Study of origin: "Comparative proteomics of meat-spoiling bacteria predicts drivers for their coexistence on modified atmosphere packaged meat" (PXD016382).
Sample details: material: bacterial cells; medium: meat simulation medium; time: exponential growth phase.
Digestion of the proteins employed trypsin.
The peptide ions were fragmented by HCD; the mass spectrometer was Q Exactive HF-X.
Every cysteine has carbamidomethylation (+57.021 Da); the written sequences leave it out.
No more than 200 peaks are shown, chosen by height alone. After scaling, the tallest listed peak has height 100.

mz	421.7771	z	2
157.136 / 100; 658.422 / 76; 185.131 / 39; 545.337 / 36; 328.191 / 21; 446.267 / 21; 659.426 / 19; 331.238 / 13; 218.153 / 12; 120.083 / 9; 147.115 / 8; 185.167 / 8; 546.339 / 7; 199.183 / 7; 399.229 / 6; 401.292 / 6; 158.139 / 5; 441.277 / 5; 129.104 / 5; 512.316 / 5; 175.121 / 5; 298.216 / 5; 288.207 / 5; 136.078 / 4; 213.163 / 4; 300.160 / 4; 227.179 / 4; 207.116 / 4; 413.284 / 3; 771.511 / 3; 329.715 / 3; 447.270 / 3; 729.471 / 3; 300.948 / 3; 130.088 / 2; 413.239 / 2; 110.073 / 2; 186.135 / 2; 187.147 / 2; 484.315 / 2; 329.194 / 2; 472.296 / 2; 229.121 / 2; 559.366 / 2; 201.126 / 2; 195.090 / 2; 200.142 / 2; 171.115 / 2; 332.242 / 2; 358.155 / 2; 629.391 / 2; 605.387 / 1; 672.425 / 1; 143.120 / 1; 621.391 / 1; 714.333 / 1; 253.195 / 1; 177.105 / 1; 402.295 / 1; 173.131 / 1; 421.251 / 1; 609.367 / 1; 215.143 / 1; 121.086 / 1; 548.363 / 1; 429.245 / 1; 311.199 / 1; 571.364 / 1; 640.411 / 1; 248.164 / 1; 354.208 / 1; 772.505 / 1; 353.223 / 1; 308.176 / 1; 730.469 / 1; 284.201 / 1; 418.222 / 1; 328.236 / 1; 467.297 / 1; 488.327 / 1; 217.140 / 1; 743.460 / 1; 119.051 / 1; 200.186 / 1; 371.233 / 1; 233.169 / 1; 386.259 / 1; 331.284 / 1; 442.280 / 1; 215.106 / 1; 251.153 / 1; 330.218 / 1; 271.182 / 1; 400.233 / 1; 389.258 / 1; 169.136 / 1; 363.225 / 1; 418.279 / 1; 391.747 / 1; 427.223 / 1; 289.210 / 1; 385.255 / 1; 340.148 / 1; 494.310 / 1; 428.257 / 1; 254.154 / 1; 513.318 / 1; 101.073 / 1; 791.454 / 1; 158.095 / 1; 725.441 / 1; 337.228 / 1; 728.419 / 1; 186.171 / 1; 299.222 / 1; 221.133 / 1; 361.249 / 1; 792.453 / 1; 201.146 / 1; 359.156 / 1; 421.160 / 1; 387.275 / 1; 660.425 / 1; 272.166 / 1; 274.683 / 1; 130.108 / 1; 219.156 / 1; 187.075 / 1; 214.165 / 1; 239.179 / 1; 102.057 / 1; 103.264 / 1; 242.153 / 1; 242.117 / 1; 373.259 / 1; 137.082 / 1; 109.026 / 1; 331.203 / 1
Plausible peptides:
1. ALLVDLAK 99%
PTMs: none | Theoretical neutral mass: 841.5273 Da | Precursor error: +14.6 ppm | Precursor neutral mass: 841.540 Da
Identified fragments:
a2+: 157.14
y6+: 658.42
b2+: 185.13
y5+: 545.34
internal LVD: 328.19
y4+: 446.27
y6+ 13C: 659.43
y3+: 331.24
y2+: 218.15
y1+: 147.12
internal LV-CO: 185.17
y5+ 13C: 546.34
internal LL-CO: 199.18
internal VDLA: 399.23
a2+ 13C: 158.14
internal LLVD: 441.28
y1-H2O+: 129.10
b5+: 512.32
b3+: 298.22
internal LV: 213.16
internal DLA: 300.16
internal LL: 227.18
y7+: 771.51
y6++: 329.72
y4+ 13C: 447.27
y1-NH3+: 130.09
b2+ 13C: 186.14
internal LVD 13C: 329.19
internal DL: 229.12
y2-NH3+: 201.13
y2-H2O+: 200.14
y3+ 13C: 332.24
y4-NH3+: 429.25
y6-H2O+: 640.41
internal LL-CO 13C: 200.19
y7++: 386.26
internal LLVD 13C: 442.28
internal VD: 215.11
y6++ 13C: 330.22
internal VDLA 13C: 400.23
y4-H2O+: 428.26
b5+ 13C: 513.32
internal LV-CO 13C: 186.17
b3+ 13C: 299.22
y2-H2O+ 13C: 201.15
y6+ 13C2: 660.43
y1-H2O+ 13C: 130.11
y2+ 13C: 219.16
internal LV 13C: 214.17